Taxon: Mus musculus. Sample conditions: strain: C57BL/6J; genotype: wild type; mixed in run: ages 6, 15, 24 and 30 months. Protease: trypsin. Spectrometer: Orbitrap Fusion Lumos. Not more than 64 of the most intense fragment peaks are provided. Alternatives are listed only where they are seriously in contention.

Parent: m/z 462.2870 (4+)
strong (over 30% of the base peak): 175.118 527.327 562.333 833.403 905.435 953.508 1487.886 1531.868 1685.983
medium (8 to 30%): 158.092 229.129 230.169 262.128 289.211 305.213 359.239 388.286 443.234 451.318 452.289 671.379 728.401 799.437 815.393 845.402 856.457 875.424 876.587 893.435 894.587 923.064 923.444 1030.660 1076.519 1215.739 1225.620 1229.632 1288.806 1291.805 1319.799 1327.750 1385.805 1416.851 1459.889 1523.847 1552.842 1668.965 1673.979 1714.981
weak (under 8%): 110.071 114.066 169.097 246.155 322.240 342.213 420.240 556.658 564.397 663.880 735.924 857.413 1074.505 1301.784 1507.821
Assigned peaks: 175.118 (y1 +R); 246.155 (y2 +A); 359.239 (y3 +L); 527.327 (y5 +PA); 671.379 (y7 +GS); 728.401 (y8 +G); 799.437 (y9 +A); 856.457 (y10 +G); 953.508 (y11 +P); 1385.805 (y12 +K(tmtpro)); 1319.799 (b8); 1416.851 (b9 +P); 1487.886 (b10 +A); 158.092 (y1-NH3); 229.129 (y2-NH3); 342.213 (y3-NH3); 876.587 (b2-NH3); 1030.660 (b4-NH3); 1215.739 (b7-NH3); 1301.784 (b8-H2O); 1291.805 (a8); 1459.889 (a10); 305.213 (intact tag)
Putative peptide: (tmtpro)-RK(tmtpro)PGAGGSPALAR (0.99)
Mods: a TMTpro tag on the N-terminus and a TMTpro tag on K2 | Formula: C68[13C]14H142N22[15N]4O21 | Theoretical neutral mass: 1845.1194 Da | Precursor error: -0.3 ppm | Cleavages seen: 11 of 12 | Protein's organism: Mus musculus | Order not shown by the fragments: G7-S8